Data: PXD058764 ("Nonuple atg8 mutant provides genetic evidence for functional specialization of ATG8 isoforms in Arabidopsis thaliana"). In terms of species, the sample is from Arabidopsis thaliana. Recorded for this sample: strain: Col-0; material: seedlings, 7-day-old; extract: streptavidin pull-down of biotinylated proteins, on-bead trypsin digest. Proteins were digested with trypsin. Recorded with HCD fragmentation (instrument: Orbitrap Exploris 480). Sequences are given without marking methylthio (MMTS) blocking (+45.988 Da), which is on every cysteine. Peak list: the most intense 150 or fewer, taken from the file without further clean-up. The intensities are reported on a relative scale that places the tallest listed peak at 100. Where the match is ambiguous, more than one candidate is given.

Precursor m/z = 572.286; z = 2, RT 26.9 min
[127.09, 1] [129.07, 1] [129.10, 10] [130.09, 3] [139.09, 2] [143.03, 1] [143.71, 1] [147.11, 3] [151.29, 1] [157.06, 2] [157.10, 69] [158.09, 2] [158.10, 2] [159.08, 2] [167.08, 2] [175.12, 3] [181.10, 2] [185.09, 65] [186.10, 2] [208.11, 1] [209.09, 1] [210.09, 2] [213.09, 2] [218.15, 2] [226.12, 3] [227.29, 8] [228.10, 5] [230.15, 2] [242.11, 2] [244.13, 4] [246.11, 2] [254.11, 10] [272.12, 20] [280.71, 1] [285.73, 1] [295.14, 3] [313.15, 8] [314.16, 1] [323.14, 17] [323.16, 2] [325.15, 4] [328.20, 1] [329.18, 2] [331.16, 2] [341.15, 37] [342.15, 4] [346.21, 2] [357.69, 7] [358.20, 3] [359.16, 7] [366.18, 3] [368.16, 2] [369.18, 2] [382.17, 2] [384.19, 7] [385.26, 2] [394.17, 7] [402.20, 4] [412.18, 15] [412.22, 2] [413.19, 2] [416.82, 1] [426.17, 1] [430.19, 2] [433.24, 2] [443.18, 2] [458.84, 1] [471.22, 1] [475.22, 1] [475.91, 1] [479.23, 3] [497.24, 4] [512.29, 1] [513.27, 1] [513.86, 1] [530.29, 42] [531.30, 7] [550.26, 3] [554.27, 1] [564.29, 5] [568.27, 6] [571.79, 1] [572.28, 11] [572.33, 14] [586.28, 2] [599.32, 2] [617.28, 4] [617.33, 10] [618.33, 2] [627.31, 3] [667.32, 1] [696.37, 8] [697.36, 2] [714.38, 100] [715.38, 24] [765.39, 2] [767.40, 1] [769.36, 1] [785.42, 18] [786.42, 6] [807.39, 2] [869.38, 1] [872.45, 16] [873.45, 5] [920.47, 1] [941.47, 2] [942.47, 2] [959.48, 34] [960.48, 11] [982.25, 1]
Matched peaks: 147.11: y(1), 218.15: y(2), 617.33: y(6), 714.38: y(7), 357.69: y(7)(2+), 785.42: y(8), 872.45: y(9), 959.48: y(10), 185.09: b(2), 272.12: b(3), 359.16: b(4), 430.19: b(5), 129.10: y(1)-18, 130.09: y(1)-17, 599.32: y(6)-18, 696.37: y(7)-18, 767.40: y(8)-18, 941.47: y(10)-18, 167.08: b(2)-18, 254.11: b(3)-18, 341.15: b(4)-18, 412.18: b(5)-18, 157.10: a(2), 244.13: a(3), 331.16: a(4), 402.20: a(5), 159.08: internal SA, 213.09: internal PD, 228.10: internal SSA-18, 246.11: internal SSA, 497.24: internal PDNGI, 568.27: internal PDNGIA, 158.10: a(2)+i, 186.10: b(2)+i, 342.15: b(4)-18+i, 358.20: y(7)(2+)+i, 413.19: b(5)-18+i, 618.33: y(6)+i, 715.38: y(7)+i, 786.42: y(8)+i, 873.45: y(9)+i, 942.47: y(10)-18+i, 960.48: y(10)+i
Call: SPSSAPDNGIAK
ID confidence: more likely than not
Measured neutral mass: 1142.557 Da